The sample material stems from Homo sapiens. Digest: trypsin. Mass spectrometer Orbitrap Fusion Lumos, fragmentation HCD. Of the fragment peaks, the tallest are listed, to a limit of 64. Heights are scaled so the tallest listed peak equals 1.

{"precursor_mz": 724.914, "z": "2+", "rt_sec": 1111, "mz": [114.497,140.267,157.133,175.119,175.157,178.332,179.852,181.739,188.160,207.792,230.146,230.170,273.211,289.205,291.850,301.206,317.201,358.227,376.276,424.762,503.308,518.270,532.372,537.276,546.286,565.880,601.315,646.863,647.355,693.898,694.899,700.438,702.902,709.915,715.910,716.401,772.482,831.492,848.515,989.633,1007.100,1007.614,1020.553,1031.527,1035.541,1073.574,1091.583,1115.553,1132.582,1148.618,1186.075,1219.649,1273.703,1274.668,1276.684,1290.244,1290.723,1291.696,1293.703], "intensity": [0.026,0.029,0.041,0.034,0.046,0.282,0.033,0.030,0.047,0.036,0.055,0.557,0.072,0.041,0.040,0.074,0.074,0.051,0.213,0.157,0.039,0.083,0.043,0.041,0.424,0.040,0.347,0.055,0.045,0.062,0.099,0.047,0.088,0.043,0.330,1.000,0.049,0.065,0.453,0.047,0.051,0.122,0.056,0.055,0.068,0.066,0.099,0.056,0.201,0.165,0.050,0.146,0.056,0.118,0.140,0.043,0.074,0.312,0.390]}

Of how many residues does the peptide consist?
Residue count: 11.

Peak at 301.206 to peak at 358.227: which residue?
Taking the difference yields 57.021, in agreement with glycine (G), residue mass 57.021.

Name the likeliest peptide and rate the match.
* [TMT6plex]-AGAGDASGTRK[TMT6plex] | secure

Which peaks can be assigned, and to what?
cleaved tag (230.170); a1+ (273.211); b1+ (301.206); b2+ (358.227); y1+ (376.276); y6++ (424.762); y2+ (532.372); b10++ (537.276); b5+ (601.315); prec-H2O++ (715.910); prec-NH3++ (716.401); y6-NH3+ (831.492); y6+ (848.515); y8+ (1020.553); b10+ (1073.574); y9+ (1091.583); y10+ (1148.618)

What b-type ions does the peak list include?
b1, b2, b5 and b10.

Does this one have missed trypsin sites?
1, C-terminal to R10.

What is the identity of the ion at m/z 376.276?
m/z: 376.276 | Ion: y1+ | Description: the last residue (K), charge 1+

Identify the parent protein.
Very-long-chain (3R)-3-hydroxyacyl-CoA dehydratase 2 (HACD2, Q6Y1H2), residues 20 to 30.